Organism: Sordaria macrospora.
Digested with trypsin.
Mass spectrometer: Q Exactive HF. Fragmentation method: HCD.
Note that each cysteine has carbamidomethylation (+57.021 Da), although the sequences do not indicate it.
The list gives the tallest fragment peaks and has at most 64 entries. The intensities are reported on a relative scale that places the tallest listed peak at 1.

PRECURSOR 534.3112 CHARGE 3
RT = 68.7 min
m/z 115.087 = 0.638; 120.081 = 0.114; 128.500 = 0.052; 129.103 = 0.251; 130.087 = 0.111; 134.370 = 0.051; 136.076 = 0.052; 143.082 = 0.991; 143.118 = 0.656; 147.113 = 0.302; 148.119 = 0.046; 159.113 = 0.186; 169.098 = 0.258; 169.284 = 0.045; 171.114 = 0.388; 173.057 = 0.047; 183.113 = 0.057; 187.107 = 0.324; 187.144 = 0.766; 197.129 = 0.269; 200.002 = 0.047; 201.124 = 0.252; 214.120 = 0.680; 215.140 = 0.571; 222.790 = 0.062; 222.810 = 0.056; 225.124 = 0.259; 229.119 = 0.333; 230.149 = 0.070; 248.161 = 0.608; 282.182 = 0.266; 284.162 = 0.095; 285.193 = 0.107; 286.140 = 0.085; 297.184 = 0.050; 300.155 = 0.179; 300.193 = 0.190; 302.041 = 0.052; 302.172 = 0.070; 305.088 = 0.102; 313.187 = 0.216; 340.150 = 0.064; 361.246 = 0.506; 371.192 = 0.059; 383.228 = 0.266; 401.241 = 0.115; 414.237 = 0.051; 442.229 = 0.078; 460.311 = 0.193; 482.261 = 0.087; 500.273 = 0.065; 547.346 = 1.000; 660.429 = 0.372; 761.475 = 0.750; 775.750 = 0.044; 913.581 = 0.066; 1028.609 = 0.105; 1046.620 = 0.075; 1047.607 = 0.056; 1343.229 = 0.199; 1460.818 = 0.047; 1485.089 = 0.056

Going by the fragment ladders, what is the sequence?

Converting the precursor at m/z 534.3112 (3+) to neutral mass gives 1599.912 Da.

y series | from C-terminus | start H2O + H+ (19.018):
y1 147.113: +128.095 = K
y2 248.161: +101.048 = T
y3 361.246: +113.085 = L/I
y4 460.311: +99.065 = V
y5 547.346: +87.035 = S
y6 660.429: +113.083 = L/I
y7 761.475: +101.046 = T
y(n) 1046.620: +285.145 = a mass that would fit E + R, or V + W
Spacing between the final y ion and MH+: 554.30 = residues not identified by this step

Stepping through the b ions from the N-terminus, beginning from a proton (1.007):
b2 143.082: +142.075 = perhaps A + A
b3 214.120: +71.038 = A
b4 313.187: +99.067 = V
b5 442.229: +129.042 = E

From b 442.229, y 1046.620 and the neutral mass: 113.08 = L/I

That gives [gap 142.075]AVEL[gap 285.145]TLSVLTK; these steps do not settle the rest. Mass does not tell L from I, so L stands for either.

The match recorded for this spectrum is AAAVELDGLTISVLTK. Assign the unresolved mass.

142.075 Da is AA, whose residues add up to 142.074.
285.145 Da is DGL, whose residues add up to 285.132.
The whole peptide comes to 1599.908 Da, against 1599.912 measured.

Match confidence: 0.99
Peak assignments:
147.113,y1
248.161,y2
361.246,y3
460.311,y4
547.346,y5
660.429,y6
761.475,y7
1046.620,y10
143.082,b2
214.120,b3
313.187,b4
442.229,b5
129.103,y1-H2O
130.087,y1-NH3
230.149,y2-H2O
913.581,y9-H2O
1028.609,y10-H2O
115.087,a2
285.193,a4
414.237,a5
143.118,internal-AV-CO
159.113,internal-SV-CO
169.098,internal-SV-H2O
171.114,internal-AV
173.057,internal-DG
183.113,internal-IS-H2O
187.107,internal-SV
187.144,internal-LT-CO
197.129,internal-LT-H2O
201.124,internal-IS
215.140,internal-LT
229.119,internal-VE
282.182,internal-ISV-H2O
284.162,internal-TIS-H2O
286.140,internal-LDG
300.155,internal-AVE
300.193,internal-ISV
302.172,internal-TIS
371.192,internal-AAVE
401.241,internal-TISV